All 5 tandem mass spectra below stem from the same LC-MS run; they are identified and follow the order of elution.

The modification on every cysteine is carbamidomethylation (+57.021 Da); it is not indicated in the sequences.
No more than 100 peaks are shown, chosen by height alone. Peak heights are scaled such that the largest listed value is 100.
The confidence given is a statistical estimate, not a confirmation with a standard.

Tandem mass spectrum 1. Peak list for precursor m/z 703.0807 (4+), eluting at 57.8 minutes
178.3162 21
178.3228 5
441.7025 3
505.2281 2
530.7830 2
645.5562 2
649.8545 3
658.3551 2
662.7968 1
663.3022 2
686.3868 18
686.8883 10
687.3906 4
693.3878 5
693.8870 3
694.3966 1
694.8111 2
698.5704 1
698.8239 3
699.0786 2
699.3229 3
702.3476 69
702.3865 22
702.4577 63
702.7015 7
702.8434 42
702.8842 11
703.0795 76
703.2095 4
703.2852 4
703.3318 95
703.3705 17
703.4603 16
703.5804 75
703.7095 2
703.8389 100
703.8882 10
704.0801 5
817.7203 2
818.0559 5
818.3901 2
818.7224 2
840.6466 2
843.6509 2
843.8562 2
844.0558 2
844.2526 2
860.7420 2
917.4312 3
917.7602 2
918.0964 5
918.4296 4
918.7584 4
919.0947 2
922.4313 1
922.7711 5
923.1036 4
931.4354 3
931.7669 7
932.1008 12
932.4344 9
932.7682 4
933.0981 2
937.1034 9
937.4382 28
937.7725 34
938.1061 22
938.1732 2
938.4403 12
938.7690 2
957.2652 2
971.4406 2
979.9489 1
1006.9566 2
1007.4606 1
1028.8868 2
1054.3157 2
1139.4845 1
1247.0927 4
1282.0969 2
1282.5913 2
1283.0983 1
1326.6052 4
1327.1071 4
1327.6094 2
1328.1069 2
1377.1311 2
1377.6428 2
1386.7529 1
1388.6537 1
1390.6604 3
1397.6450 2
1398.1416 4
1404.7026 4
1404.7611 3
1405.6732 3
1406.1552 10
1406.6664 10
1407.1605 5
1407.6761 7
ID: TEQPPVEANAM(+15.99)TLATVDQDGRPHCR, probability 90%
Bonds covered: 7 of 24
Assignments: z8^2 (505.2281) | y23^4 (645.5562) | z11^2 (662.7968) | z11^2+i (663.3022) | precursor-H2O^4 (698.5704) | precursor-NH3^4 (698.8239) | precursor-NH3^4+i (699.0786) | precursor-NH3^4+2i (699.3229) | precursor^4 (703.0795) | precursor^4+i (703.3318) | precursor^4+2i (703.5804) | y22^3 (817.7203) | y22^3+i (818.0559) | y22^3+2i (818.3901) | y22^3+3i (818.7224) | precursor^3 (937.1034) | precursor^3+i (937.4382) | precursor^3+2i (937.7725) | precursor^3+3i (938.1061) | z17^2 (971.4406) | z18^2 (1006.9566) | z18^2+i (1007.4606) | z23^2 (1282.0969) | z23^2+i (1282.5913) | z23^2+2i (1283.0983) | c24^2 (1326.6052) | c24^2+i (1327.1071) | c24^2+2i (1327.6094) | c24^2+3i (1328.1069)

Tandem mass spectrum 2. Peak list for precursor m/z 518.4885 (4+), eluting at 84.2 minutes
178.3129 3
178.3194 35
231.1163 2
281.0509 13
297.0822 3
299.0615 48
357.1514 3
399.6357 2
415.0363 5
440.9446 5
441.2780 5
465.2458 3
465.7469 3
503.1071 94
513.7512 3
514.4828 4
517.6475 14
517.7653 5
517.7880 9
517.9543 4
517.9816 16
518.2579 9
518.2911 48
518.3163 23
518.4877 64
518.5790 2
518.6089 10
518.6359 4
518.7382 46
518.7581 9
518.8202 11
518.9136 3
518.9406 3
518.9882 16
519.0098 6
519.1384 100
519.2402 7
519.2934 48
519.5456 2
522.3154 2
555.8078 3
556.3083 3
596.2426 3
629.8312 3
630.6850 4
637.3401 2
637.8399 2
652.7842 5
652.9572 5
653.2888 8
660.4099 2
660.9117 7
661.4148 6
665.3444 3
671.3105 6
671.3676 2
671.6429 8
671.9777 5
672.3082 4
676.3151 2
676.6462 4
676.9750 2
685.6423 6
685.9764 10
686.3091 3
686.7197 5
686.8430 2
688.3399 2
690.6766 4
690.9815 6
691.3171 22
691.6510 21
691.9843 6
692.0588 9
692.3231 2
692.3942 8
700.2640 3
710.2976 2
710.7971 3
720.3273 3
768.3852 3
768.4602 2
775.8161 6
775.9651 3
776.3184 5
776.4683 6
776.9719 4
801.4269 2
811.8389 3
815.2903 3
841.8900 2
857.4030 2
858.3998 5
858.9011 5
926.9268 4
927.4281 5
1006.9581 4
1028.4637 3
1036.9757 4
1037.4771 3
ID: SDHNDNDYGRLDMAVVHL, probability 99%
Bonds covered: 10 of 17
Assignments: c3 (357.1514) | b7^2 (399.6357) | precursor^4 (518.4877) | z5 (522.3154) | y10^2 (555.8078) | y10^2+i (556.3083) | c10^2 (596.2426) | y11^2 (637.3401) | y11^2+i (637.8399) | c11^2 (652.7842) | c17^3 (652.9572) | c17^3+i (653.2888) | precursor^3 (690.9815) | c6 (700.2640) | c12^2 (710.2976) | c12^2+i (710.7971) | z7 (768.3852) | c13^2 (775.8161) | c13^2+i (776.3184) | c7 (815.2903) | y15-H2O^2 (857.4030) | z15^2 (858.3998) | z15^2+i (858.9011) | z16^2 (926.9268) | z16^2+i (927.4281)

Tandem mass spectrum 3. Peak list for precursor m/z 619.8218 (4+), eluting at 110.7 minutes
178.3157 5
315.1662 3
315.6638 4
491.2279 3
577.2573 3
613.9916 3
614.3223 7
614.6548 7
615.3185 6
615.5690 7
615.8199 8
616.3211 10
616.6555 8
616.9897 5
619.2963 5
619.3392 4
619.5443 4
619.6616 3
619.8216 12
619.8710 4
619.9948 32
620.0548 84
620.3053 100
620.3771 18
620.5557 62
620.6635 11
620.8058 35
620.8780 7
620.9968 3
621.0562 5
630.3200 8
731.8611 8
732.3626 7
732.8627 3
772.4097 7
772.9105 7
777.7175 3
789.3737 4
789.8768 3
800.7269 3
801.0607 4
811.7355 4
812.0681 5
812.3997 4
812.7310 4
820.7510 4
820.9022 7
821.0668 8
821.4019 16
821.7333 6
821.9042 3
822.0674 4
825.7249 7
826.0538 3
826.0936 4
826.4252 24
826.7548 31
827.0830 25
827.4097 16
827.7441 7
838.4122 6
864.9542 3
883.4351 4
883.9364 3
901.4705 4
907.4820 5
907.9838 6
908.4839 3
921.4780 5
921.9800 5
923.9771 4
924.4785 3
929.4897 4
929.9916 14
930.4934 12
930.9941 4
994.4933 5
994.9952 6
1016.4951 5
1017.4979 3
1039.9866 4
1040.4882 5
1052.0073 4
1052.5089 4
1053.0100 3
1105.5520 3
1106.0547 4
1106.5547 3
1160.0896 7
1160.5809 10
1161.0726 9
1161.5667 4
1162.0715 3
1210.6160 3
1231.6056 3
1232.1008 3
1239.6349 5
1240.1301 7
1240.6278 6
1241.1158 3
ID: HISPFLLLDHAGPAEFTPTEQR, probability 90%
Bonds covered: 4 of 21
Assignments: y5^2 (315.6638) | precursor-NH3^4 (615.5690) | precursor-NH3^4+i (615.8199) | b17^3 (616.3211) | b17^3+i (616.6555) | b17^3+2i (616.9897) | precursor^4 (619.8216) | y5 (630.3200) | precursor^3 (826.0936) | z16^2 (883.4351) | z16^2+i (883.9364) | b17^2 (923.9771) | b17^2+i (924.4785) | z20^2 (1105.5520) | z20^2+i (1106.0547) | z20^2+2i (1106.5547) | c21^2 (1160.0896)

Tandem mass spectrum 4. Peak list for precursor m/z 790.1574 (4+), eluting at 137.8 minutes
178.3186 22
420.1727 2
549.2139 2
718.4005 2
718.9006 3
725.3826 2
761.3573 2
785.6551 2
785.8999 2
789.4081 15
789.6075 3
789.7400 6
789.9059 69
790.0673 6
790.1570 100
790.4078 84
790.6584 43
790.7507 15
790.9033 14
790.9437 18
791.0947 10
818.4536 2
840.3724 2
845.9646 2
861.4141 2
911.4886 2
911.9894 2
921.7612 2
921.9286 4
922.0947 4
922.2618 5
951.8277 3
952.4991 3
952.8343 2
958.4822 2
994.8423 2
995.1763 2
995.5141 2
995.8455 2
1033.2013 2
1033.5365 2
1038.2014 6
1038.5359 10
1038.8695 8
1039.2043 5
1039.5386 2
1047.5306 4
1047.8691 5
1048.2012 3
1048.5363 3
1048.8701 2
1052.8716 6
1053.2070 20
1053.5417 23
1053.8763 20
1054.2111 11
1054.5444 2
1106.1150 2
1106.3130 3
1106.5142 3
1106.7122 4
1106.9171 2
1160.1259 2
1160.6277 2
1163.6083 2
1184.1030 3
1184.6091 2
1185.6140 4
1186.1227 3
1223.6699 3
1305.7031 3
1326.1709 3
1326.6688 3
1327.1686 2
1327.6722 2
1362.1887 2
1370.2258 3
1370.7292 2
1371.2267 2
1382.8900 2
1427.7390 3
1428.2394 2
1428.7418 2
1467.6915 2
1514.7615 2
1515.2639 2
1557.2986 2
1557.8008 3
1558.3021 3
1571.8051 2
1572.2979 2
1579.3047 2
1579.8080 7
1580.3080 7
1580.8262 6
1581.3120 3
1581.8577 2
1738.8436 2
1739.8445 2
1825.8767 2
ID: TGEDEYKTLDLADSSLSEAQLIAAIAAHPK, probability 90%
Bonds covered: 9 of 29
Assignments: c4 (420.1727) | c5 (549.2139) | precursor-H2O^4 (785.6551) | precursor-NH3^4 (785.8999) | precursor^4 (790.1570) | precursor^4+i (790.4078) | precursor^4+2i (790.6584) | precursor^4+3i (790.9033) | c7 (840.3724) | z17^2 (845.9646) | y18^2 (911.4886) | y18^2+i (911.9894) | c17^2 (921.9286) | precursor^3 (1053.2070) | precursor^3+i (1053.5417) | precursor^3+2i (1053.8763) | precursor^3+3i (1054.2111) | z23^2 (1160.1259) | z23^2+i (1160.6277) | y24-NH3^2 (1223.6699) | z25^2 (1305.7031) | c26^2 (1362.1887) | z26^2 (1370.2258) | z26^2+i (1370.7292) | z26^2+2i (1371.2267) | z27^2 (1427.7390) | z27^2+i (1428.2394) | z27^2+2i (1428.7418) | c29^2 (1514.7615) | c29^2+i (1515.2639) | precursor^2 (1579.3047)

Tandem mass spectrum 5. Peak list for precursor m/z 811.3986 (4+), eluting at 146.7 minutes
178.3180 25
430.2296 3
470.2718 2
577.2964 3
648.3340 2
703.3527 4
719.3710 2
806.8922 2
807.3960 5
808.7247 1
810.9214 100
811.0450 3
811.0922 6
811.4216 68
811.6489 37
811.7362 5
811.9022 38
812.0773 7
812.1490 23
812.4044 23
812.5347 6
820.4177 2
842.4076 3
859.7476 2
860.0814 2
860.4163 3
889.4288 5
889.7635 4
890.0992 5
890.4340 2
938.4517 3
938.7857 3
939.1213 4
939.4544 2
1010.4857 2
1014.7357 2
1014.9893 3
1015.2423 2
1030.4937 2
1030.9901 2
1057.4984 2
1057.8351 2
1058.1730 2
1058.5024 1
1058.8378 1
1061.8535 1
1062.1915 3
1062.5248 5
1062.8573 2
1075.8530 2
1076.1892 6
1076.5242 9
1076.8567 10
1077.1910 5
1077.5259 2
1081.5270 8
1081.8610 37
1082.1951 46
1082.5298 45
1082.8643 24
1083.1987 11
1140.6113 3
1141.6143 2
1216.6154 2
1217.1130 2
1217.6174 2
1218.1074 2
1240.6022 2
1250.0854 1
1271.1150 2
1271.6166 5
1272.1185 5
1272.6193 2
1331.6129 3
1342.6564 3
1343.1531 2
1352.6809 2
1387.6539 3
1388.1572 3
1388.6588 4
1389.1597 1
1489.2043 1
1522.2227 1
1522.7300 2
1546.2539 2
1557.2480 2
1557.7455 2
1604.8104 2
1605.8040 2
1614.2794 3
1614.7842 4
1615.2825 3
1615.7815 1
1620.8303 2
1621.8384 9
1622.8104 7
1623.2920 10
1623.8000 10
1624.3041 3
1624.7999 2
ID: HLTTIYISHGDPDYYFGLDTLTAAFPDAK, probability 98%
Bonds covered: 10 of 28
Assignments: y4 (430.2296) | c4 (470.2718) | y5 (577.2964) | y6 (648.3340) | z7 (703.3527) | y7 (719.3710) | precursor-H2O^4 (806.8922) | y8 (820.4177) | b24^3 (889.4288) | b24^3+i (889.7635) | b24^3+2i (890.0992) | b24^3+3i (890.4340) | b25^3 (938.4517) | b25^3+i (938.7857) | b25^3+2i (939.1213) | b25^3+3i (939.4544) | z28^3 (1030.4937) | precursor^3 (1081.5270) | c10 (1140.6113) | c10+i (1141.6143) | c22^2 (1271.1150) | c22^2+i (1271.6166) | c22^2+2i (1272.1185) | c22^2+3i (1272.6193) | c12 (1352.6809) | z25^2 (1387.6539) | z25^2+i (1388.1572) | z25^2+2i (1388.6588) | z25^2+3i (1389.1597) | c28^2 (1557.2480) | c28^2+i (1557.7455)

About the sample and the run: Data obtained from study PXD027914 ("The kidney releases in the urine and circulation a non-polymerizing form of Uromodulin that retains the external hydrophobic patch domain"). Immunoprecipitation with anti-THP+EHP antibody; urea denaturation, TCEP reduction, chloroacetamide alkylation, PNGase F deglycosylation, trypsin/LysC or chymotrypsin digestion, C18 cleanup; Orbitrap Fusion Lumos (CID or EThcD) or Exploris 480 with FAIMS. Sample details: organism: Homo sapiens; method: Orbitrap Fusion Lumos, trypsin digest, EThcD. The sample was digested using trypsin. Precursor fragmentation: EThcD.